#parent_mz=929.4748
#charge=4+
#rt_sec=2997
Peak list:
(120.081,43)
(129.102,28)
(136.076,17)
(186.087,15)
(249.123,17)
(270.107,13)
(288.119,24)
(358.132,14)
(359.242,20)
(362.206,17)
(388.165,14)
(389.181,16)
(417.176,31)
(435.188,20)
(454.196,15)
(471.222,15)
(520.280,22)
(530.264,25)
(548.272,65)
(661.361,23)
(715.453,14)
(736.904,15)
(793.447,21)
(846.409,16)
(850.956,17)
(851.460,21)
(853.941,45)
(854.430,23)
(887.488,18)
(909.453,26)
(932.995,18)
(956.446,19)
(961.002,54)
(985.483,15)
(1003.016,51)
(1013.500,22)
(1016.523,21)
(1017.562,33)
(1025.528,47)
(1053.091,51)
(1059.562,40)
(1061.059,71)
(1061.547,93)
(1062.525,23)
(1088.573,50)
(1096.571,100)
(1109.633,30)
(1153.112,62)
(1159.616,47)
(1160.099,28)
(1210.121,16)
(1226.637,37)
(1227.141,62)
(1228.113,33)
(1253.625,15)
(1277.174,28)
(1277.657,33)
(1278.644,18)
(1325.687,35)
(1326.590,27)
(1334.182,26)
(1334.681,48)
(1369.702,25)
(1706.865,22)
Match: ADTFLIGGAMANTFLAAEGYDLGASKIEGDKLDLAR
Probability correct: 99%
Precursor error: +2.4 ppm; Cleavages seen: 20 of 35; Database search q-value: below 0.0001
Assignments:
y3	359.242
y6	715.453
y8	887.488
y9	1016.523
y14²⁺	736.904
y15²⁺	793.447
y16²⁺	850.956
y18²⁺	961.002
y19²⁺	1025.528
y20²⁺	1061.059
y21²⁺	1096.571
y22²⁺	1153.112
y23²⁺	1226.637
y24²⁺	1277.174
y25²⁺	1334.182
y26²⁺	1369.702
b3	288.119
b4	435.188
b5	548.272
b6	661.361
y25-NH3²⁺	1325.687
b3-H2O	270.107
b4-H2O	417.176
b5-H2O	530.264
a5	520.280
internal AN	186.087
internal TF	249.123
internal TFL	362.206
internal AMAN	388.165
Imm-F	120.081
Imm-Y	136.076
y16²⁺ isotope	851.460
y23²⁺ isotope	1227.141
y25²⁺ isotope	1334.681

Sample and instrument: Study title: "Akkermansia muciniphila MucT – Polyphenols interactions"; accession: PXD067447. This one is from Akkermansia muciniphila ATCC BAA-835. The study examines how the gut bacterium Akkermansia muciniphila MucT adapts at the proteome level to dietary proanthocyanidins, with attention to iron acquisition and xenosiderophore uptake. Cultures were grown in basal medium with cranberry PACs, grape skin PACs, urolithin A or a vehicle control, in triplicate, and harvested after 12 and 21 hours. Sample conditions: strain: MucT (ATCC BAA-835); material: cells; medium: basal medium; treatment: vehicle control; time: 12 h. The proteins were cleaved with trypsin. Spectra were acquired by HCD fragmentation; the instrument was Orbitrap Exploris 480.